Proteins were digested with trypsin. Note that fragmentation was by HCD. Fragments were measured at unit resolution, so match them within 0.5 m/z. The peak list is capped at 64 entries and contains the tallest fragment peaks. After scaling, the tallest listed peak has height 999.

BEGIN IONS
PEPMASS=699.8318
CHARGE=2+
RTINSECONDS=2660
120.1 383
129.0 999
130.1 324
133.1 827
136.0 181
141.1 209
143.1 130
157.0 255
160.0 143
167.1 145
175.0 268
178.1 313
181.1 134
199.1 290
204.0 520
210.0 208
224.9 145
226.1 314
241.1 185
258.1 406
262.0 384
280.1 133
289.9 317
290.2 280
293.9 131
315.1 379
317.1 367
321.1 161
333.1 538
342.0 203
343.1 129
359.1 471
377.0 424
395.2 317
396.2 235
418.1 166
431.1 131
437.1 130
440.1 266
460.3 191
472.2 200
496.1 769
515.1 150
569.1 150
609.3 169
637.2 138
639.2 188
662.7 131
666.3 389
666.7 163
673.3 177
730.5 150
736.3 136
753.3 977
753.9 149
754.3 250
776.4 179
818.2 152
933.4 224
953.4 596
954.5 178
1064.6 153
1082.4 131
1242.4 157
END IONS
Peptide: GVC(cam)ESISGIYE(cam)K
Reliability: moderate, 75%
Close rivals: something else, very weak, 25%
Identified fragments: 333.1: y2, 496.1: y3, 609.3: y4, 666.3: y5, 753.3: y6, 377.0: y6++, 953.4: y8, 1082.4: y9, 1242.4: y10, 157.0: b2, 317.1: b3, 315.1: y2-H2O, 736.3: y6-NH3, 515.1: b5-H2O, 129.0: a2, 418.1: a4, 136.0: immonium Y, 954.5: y8 isotope